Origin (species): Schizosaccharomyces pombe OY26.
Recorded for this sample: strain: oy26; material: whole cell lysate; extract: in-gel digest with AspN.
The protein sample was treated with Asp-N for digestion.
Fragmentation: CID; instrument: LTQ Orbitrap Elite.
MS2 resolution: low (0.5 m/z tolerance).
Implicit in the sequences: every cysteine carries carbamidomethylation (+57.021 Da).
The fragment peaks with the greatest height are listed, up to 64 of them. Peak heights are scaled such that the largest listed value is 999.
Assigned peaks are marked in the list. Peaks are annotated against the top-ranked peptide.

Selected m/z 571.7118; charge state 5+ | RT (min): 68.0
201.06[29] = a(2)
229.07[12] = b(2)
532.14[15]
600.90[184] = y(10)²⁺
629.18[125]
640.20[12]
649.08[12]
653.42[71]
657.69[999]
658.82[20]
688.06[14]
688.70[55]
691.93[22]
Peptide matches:
1. DINLFQVEKGGNPEIIRESQRKRGA, 0.60